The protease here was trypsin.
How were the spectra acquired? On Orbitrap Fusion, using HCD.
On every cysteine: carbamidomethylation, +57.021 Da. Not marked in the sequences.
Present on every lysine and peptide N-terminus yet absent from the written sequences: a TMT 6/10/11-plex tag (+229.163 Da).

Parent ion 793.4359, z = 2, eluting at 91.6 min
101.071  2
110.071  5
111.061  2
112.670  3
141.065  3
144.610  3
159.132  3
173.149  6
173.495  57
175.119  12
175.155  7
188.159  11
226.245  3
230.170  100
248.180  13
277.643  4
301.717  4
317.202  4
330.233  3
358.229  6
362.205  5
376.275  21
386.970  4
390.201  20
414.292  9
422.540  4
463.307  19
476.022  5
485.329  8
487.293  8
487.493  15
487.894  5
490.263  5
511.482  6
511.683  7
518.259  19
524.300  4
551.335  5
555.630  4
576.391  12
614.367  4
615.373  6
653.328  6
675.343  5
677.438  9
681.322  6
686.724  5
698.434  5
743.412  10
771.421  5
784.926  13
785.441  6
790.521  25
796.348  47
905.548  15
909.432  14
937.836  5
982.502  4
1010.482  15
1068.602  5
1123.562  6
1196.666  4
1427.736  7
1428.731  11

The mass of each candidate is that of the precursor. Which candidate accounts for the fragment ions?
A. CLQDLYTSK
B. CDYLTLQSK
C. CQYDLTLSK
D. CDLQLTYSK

CQYDLTLSK, candidate C. b and y ions with a match: 5 for A, 5 for B, 15 for C and 5 for D.

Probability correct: 0.99
Ions assigned: 101.07 [Q immonium]; 230.17 [cleaved tag]; 362.21 [a_1]; 376.28 [y_1]; 390.20 [b_1]; 463.31 [y_2]; 490.26 [a_2]; 518.26 [b_2]; 576.39 [y_3]; 653.33 [a_3]; 677.44 [y_4]; 681.32 [b_3]; 784.93 [parent-NH3^2+]; 790.52 [y_5]; 796.35 [b_4]; 905.55 [y_6]; 909.43 [b_5]; 1010.48 [b_6]; 1068.60 [y_7]; 1123.56 [b_7]; 1196.67 [y_8]